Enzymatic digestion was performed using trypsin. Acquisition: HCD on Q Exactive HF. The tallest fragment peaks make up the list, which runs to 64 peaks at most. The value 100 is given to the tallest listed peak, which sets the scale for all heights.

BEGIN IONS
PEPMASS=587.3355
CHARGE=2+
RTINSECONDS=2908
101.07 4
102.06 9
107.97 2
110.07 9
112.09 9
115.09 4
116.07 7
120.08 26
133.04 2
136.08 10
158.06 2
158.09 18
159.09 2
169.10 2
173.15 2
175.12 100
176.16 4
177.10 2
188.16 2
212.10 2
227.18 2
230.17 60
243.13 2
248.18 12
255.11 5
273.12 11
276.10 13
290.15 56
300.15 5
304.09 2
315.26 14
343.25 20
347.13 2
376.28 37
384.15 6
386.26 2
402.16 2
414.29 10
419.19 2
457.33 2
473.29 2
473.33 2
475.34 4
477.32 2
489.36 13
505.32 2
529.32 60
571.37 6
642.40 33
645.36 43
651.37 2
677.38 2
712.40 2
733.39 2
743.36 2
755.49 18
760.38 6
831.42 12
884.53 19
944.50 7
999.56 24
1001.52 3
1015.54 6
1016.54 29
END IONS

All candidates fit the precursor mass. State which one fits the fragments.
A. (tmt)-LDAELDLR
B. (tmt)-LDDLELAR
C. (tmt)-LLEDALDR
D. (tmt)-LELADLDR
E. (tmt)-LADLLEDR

E
Matched b and y ions by option: 6 for A, 4 for B, 6 for C, 6 for D and 13 for E.

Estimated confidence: 99%
Peak identities: 175.12 [y1 +R], 290.15 [y2 +D], 419.19 [y3 +E], 645.36 [y5 +LL], 760.38 [y6 +D], 831.42 [y7 +A], 343.25 [b1 +(tmt)-L], 414.29 [b2 +A], 529.32 [b3 +D], 642.40 [b4 +L], 755.49 [b5 +L], 884.53 [b6 +E], 999.56 [b7 +D], 158.09 [y1-NH3], 273.12 [y2-NH3], 402.16 [y3-NH3], 743.36 [y6-NH3], 315.26 [a1], 227.18 [int LL], 243.13 [int LE], 300.15 [int ADL], 102.06 [E immonium], 112.09 [R-NH3 immonium], 230.17 [whole tag]